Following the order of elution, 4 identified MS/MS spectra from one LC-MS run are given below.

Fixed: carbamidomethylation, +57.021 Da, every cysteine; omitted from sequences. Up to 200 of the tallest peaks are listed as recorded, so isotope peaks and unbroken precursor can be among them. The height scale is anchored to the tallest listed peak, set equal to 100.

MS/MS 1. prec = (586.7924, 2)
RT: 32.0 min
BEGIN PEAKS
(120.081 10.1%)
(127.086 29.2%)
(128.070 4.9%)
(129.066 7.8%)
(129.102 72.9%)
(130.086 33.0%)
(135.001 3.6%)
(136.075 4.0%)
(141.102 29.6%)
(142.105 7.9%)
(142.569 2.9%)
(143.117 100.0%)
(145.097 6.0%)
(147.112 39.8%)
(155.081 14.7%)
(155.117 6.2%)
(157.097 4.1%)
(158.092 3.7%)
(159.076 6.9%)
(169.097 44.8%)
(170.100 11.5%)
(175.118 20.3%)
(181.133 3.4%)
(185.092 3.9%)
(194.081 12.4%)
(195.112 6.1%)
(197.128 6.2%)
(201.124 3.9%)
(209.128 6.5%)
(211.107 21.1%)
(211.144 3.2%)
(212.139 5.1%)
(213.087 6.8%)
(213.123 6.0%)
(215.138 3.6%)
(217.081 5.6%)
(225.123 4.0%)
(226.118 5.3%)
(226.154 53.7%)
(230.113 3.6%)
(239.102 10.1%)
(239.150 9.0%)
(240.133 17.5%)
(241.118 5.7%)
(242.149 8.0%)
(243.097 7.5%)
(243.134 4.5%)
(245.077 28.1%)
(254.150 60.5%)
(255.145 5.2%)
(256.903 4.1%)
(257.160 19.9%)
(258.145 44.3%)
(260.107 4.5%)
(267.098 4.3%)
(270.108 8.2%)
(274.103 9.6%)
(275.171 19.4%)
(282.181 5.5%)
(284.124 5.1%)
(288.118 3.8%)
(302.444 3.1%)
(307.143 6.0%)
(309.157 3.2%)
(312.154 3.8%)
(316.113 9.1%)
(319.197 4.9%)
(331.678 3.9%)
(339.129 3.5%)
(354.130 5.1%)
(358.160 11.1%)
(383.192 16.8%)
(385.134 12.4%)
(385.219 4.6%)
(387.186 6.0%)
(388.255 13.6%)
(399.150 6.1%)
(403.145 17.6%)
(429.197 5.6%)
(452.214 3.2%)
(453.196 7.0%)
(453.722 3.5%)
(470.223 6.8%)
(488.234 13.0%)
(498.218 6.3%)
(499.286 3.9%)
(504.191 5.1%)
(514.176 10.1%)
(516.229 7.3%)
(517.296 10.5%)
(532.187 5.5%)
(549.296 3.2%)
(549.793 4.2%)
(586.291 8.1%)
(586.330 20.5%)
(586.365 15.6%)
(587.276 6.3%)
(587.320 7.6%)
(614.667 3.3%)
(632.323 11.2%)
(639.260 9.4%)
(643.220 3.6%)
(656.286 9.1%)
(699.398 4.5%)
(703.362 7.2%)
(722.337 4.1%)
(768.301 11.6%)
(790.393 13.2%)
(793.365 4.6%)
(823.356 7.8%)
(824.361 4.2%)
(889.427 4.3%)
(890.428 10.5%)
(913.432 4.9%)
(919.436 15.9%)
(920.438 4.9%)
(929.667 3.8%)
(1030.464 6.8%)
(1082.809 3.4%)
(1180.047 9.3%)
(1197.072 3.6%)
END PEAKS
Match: [Delta:H(2)C(2)]-VQESADELQK, probability 0.90
Matched intensity: 42% | Residues the ladder does not order: V1-Q2
Explained peaks: 129.10 = y1-H2O+ | 254.15 = b2+ | 226.15 = a2+ | 258.15 = y2-NH3+ | 147.11 = y1+ | 130.09 = y1-NH3+ | 257.16 = y2-H2O+ | 275.17 = y2+ | 403.15 = ESAD internal | 383.19 = b3+ | 919.44 = y8+ | 388.26 = y3+ | 790.39 = y7+ | 768.30 = b7-NH3+ | 632.32 = y5+ | 358.16 = DEL internal | 517.30 = y4+ | 274.10 = SAD internal | 639.26 = b6-NH3+ | 656.29 = b6+ | 316.11 = ADE internal | 270.11 = ESA-H2O internal | 703.36 = y6+ | 453.20 = b4-NH3+ | 470.22 = b4+ | 1030.46 = y9-NH3+ | 387.19 = y7-NH3++ | 429.20 = ADEL internal | 920.44 = y8+ isotope | 499.29 = y4-H2O+ | 288.12 = ESA internal | 452.21 = b4-H2O+

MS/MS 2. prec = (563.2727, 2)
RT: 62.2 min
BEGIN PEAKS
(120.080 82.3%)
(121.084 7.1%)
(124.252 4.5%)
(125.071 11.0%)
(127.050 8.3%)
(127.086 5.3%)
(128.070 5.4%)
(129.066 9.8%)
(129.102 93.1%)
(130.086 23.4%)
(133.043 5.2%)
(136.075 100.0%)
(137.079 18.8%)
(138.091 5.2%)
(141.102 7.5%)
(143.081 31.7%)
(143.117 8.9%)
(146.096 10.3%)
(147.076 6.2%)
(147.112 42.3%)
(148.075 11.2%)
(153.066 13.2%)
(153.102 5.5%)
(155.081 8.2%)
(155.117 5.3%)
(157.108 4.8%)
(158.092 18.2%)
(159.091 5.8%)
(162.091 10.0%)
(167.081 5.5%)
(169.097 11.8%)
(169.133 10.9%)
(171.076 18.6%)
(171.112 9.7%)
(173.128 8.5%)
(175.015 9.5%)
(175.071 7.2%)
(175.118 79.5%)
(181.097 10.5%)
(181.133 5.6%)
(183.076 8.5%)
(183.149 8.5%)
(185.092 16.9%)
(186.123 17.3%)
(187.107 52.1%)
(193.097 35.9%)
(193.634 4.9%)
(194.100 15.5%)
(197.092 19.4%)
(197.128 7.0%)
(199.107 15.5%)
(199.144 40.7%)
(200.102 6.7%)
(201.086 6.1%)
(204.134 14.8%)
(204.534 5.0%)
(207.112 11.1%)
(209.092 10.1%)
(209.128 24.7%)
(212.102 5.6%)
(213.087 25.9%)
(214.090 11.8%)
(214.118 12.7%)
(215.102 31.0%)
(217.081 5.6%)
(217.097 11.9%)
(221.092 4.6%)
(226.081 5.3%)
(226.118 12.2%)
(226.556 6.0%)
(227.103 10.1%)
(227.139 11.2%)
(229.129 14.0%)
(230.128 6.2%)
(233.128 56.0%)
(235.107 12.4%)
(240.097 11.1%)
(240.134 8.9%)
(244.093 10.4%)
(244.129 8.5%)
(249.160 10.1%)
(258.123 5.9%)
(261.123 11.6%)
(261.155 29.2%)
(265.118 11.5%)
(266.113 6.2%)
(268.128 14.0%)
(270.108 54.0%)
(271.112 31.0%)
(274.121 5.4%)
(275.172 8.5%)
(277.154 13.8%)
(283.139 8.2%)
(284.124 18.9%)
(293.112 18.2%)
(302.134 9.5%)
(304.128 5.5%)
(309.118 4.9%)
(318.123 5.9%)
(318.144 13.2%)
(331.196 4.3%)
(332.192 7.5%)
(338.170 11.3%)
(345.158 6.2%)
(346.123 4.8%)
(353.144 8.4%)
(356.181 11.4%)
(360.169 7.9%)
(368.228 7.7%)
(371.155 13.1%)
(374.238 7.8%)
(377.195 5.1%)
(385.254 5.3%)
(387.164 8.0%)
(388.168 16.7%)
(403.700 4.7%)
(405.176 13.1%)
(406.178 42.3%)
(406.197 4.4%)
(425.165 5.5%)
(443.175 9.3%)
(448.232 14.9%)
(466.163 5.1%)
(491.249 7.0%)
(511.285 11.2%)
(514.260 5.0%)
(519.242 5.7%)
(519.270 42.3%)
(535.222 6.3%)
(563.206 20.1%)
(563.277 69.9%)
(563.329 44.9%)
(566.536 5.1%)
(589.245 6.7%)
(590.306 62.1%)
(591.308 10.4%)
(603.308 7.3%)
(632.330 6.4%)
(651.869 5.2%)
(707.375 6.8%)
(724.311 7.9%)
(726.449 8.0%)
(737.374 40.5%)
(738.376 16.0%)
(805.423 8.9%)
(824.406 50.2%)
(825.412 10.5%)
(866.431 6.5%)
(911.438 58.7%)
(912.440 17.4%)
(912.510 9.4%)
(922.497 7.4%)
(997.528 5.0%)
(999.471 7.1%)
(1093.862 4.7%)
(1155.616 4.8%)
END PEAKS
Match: [Delta:H(2)C(2)]-TSSSFAAAMAR, probability 0.90
Matched intensity: 29% | Residues the ladder does not order: M9-A10
Explained peaks: 120.08 = immonium F | 175.12 = y1+ | 590.31 = y6+ | 911.44 = y9+ | 187.11 = a2+ | 824.41 = y8+ | 519.27 = y5+ | 737.37 = y7+ | 215.10 = b2+ | 197.09 = b2-H2O+ | 284.12 = b3-H2O+ | 158.09 = y1-NH3+ | 912.44 = y9+ isotope | 738.38 = y7+ isotope | 448.23 = y4+ | 229.13 = y2-NH3+ | 371.16 = b4-H2O+ | 214.12 = AAA internal | 825.41 = y8+ isotope | 591.31 = y6+ isotope | 302.13 = b3+ | 360.17 = y3-NH3+ | 121.08 = immonium F isotope | 345.16 = AAAM internal | 128.07 = b1+ | 274.12 = AAM internal | 377.20 = y3+ | 157.11 = y1-H2O+ | 403.70 = y8-H2O++

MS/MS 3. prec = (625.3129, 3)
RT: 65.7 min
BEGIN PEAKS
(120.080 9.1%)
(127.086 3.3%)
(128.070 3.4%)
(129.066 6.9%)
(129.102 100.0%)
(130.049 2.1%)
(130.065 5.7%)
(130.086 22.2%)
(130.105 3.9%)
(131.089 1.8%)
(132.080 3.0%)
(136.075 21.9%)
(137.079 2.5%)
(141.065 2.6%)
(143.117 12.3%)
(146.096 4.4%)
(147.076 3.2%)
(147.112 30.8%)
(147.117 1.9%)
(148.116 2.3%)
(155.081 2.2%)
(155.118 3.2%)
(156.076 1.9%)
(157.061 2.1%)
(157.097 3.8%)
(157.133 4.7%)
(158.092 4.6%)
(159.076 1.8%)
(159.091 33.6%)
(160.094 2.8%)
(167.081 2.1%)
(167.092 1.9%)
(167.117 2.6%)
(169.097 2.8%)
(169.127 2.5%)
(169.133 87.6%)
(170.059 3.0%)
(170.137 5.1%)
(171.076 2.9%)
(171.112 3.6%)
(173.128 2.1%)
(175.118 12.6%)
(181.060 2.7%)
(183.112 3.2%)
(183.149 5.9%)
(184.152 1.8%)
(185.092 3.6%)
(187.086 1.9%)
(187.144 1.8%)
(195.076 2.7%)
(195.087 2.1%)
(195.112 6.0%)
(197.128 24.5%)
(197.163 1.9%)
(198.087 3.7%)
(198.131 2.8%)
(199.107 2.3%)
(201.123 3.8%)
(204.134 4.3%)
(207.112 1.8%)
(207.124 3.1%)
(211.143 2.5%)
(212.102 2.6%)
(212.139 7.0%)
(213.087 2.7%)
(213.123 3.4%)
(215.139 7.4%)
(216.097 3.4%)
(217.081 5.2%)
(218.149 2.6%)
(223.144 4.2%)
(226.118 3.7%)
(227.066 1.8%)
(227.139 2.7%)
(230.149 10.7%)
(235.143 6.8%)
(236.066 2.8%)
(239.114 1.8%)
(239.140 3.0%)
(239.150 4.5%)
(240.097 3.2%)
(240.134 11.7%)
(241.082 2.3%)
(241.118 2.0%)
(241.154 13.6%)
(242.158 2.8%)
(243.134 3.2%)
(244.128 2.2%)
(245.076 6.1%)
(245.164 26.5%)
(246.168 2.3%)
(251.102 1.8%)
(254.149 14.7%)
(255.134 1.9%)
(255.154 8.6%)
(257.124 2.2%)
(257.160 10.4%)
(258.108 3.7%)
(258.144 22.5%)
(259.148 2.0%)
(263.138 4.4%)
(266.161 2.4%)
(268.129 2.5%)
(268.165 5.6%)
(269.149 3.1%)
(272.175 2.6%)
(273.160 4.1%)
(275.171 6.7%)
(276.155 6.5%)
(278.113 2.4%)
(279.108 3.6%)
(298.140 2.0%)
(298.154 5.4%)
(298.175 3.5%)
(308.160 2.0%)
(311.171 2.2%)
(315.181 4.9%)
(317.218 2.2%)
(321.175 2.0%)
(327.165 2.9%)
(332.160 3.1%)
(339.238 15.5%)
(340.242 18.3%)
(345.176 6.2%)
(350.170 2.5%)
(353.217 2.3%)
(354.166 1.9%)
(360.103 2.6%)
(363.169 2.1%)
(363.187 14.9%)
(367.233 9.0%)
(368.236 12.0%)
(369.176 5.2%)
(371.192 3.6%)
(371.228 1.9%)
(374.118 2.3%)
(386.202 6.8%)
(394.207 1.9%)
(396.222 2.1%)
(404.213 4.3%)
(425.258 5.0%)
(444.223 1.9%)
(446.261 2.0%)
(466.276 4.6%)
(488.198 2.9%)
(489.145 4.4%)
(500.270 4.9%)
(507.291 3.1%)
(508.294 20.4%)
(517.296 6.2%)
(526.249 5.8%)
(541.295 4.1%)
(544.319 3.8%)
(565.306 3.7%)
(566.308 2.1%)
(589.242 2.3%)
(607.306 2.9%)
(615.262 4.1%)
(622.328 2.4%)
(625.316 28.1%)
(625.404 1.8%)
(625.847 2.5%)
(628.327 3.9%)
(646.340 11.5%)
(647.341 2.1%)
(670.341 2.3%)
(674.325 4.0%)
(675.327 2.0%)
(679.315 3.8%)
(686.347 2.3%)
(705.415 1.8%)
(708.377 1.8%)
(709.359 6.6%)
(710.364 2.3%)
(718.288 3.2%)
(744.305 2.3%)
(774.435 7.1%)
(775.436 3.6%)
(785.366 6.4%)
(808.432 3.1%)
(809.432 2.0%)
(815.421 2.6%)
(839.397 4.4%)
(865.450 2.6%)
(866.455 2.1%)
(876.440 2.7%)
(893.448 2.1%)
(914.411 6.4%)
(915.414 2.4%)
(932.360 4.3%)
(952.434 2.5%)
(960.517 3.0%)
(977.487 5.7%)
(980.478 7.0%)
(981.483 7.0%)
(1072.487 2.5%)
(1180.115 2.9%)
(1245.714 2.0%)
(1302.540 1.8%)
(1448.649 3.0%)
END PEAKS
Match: [Delta:H(2)C(2)]-AVTKDEDEWKELEQK, probability 0.85
Matched intensity: 41% | Residues the ladder does not order: A1-V2
Explained peaks: 129.10 = y1-H2O+ | 169.13 = a2+ | 159.09 = immonium W | 147.11 = y1+ | 197.13 = b2+ | 258.14 = y2-NH3+ | 130.09 = y1-NH3+ | 646.34 = y5+ | 257.16 = y2-H2O+ | 774.44 = y6+ | 386.20 = y3-H2O+ | 275.17 = y2+ | 785.37 = b7+ | 914.41 = b8+ | 345.18 = TKD internal | 517.30 = y4+ | 526.25 = y12+++ | 170.14 = a2+ isotope | 500.27 = y4-NH3+ | 489.15 = DEDE internal | 839.40 = y13++ | 404.21 = y3+ | 541.30 = b5+ | 628.33 = y5-H2O+ | 679.32 = b11++ | 775.44 = y6+ isotope | 371.19 = LEQ internal | 298.18 = b3+ | 960.52 = y7+ | 1448.65 = y11+ | 488.20 = KDED internal | 327.17 = TKD-H2O internal | 198.13 = b2+ isotope | 160.09 = immonium W isotope | 360.10 = DED internal | 915.41 = b8+ isotope | 374.12 = EDE internal | 148.12 = y1+ isotope | 670.34 = b6+ | 353.22 = KEL-H2O internal | 647.34 = y5+ isotope | 259.15 = y2-NH3+ isotope | 444.22 = EWK internal | 371.23 = KEL internal | 131.09 = y1-NH3+ isotope

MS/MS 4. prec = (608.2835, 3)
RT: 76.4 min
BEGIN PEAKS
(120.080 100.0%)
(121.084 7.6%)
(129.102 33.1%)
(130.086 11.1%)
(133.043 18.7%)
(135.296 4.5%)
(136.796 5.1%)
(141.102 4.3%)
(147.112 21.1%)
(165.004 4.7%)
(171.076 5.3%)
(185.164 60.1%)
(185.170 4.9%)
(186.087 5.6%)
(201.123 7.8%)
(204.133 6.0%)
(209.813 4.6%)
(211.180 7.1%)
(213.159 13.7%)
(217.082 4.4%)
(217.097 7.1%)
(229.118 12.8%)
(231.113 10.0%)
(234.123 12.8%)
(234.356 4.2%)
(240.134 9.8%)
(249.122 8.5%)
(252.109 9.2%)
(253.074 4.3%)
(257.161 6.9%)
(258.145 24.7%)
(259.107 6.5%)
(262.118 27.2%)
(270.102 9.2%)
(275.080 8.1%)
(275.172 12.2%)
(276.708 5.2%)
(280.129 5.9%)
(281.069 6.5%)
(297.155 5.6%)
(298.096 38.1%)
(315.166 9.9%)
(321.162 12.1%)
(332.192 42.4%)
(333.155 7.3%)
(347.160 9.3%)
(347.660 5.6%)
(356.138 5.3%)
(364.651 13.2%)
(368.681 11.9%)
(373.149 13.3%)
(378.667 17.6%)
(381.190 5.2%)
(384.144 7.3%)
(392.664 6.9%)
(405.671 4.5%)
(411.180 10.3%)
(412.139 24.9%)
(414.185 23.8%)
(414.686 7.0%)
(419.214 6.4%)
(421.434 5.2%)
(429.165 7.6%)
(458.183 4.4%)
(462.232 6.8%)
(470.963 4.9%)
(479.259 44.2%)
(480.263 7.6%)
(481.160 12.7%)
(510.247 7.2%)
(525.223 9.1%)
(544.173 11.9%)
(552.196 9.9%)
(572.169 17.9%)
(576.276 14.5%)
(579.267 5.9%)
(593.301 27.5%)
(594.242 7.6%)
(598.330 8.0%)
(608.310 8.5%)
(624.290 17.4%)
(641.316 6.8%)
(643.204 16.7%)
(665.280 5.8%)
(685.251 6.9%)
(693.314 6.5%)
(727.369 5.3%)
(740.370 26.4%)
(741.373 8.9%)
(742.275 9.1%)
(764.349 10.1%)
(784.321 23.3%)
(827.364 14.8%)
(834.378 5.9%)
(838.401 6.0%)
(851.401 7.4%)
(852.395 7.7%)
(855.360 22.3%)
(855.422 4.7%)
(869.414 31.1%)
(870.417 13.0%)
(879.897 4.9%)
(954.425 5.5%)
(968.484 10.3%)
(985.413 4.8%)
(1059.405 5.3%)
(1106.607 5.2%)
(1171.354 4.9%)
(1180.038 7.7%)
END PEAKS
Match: VLCHNCAVEFNFGQK, probability 0.99
Matched intensity: 65% | Residues the ladder does not order: V1-L2, C3-H4
Explained peaks: 120.08 = immonium F | 185.16 = a2+ | 479.26 = y4+ | 332.19 = y3+ | 298.10 = CH internal | 129.10 = y1-H2O+ | 869.41 = y7+ | 593.30 = y5+ | 262.12 = FN internal | 740.37 = y6+ | 412.14 = CHN internal | 258.15 = y2-NH3+ | 784.32 = b6+ | 855.36 = b7+ | 147.11 = y1+ | 133.04 = immonium C(cam) | 572.17 = CHNC internal | 624.29 = b5+ | 827.36 = a7+ | 576.28 = y5-NH3+ | 213.16 = b2+ | 870.42 = y7+ isotope | 229.12 = VE internal | 234.12 = FN-CO internal | 275.17 = y2+ | 130.09 = y1-NH3+ | 411.18 = LCH internal | 968.48 = y8+ | 315.17 = y3-NH3+ | 240.13 = y4++ | 252.11 = HN internal | 270.10 = CH-CO internal | 525.22 = LCHN internal | 741.37 = y6+ isotope | 275.08 = NC internal | 201.12 = VE-CO internal | 121.08 = immonium F isotope | 480.26 = y4+ isotope | 851.40 = y7-H2O+ | 333.16 = FGQ internal | 510.25 = b4+ | 257.16 = y2-H2O+ | 392.66 = b6++ | 462.23 = y4-NH3+ | 297.16 = y5++ | 186.09 = GQ internal | 954.43 = b8+

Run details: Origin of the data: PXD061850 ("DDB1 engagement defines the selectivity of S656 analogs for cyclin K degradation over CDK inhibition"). Species: Homo sapiens. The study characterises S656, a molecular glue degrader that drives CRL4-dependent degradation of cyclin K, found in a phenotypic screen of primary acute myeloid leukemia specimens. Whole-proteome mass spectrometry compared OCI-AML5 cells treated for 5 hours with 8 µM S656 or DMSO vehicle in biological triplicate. Recorded for this sample: strain: OCI-AML5; material: cells. Peptides were generated by digestion with trypsin. Acquisition details: instrument Q Exactive HF, fragmentation HCD.